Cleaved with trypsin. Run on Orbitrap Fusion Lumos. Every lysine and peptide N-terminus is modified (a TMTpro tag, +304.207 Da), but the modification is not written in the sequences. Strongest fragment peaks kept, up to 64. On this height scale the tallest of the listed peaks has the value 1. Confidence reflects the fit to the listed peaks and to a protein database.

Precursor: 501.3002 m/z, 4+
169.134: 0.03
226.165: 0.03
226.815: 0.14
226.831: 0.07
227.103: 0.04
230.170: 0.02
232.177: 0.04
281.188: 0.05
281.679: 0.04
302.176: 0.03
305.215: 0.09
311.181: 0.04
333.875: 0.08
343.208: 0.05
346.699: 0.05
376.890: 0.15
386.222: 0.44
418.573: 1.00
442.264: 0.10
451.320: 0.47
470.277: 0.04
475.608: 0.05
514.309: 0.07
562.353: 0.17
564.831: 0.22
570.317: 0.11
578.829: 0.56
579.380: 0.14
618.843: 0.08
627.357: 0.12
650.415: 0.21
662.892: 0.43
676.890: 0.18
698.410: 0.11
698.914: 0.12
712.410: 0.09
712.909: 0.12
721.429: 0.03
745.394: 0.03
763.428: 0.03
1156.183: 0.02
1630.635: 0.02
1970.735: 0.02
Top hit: RGRPGQAEPVAQK
Probability: 0.99
Also possible: none in contention
Modifications: only the fixed ones
Monoisotopic mass: 2001.1729 Da
Precursor mass error: -0.6 ppm
Intensity explained: 69%
Backbone bonds with an ion: 6 of 12
Observed mass: 2001.172 Da
Ion assignments: b9(3+) 418.573, b8(2+) 578.829, y1 451.320, b8(3+) 386.222, y3 650.415, b10(2+) 676.890, y2-17 562.353, y2 579.380, b9(2+) 627.357, b11(2+)+i 712.909, b8-17(2+) 570.317, b11(2+) 712.410, whole tag 305.215, b9-17(2+) 618.843, b7(2+) 514.309, b7(3+) 343.208, b6-17(2+) 470.277, int(EP) 227.103, y2-17(2+) 281.679, int(GRP) 311.181, y1(2+) 226.165